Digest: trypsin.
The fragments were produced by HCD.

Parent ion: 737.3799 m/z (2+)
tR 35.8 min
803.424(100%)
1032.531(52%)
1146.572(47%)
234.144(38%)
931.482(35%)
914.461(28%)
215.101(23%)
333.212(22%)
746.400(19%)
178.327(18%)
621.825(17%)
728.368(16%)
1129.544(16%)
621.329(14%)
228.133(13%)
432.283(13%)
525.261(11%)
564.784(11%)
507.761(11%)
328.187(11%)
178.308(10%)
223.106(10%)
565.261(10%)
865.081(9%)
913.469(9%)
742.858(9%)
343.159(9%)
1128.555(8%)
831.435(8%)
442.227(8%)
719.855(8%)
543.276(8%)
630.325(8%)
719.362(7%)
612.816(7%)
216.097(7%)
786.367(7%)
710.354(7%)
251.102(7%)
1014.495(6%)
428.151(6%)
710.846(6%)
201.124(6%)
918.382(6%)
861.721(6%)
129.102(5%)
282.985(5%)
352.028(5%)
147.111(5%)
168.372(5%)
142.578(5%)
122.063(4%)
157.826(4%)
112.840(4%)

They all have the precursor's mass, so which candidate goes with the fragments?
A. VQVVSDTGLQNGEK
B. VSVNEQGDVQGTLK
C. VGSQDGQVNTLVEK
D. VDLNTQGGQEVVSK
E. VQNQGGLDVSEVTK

D, namely VDLNTQGGQEVVSK.

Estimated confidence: high, 99%
Fragment ions:
803.424	y8
1032.531	y10
1146.572	y11
234.144	y2
931.482	y9
914.461	y9-NH3
215.101	b2
333.212	y3
746.400	y7
621.825	y12-NH3++
728.368	b7
1129.544	y11-NH3
621.329	y12-H2O++
228.133	int(LN)
432.283	y4
525.261	b5-H2O
564.784	y11-H2O++
507.761	y10-H2O++
328.187	b3
913.469	y9-H2O
343.159	int(DLN)
1128.555	y11-H2O
442.227	b4
543.276	b5
630.325	y12++
216.097	int(NT)
710.354	b7-H2O
129.102	y1-H2O
147.111	y1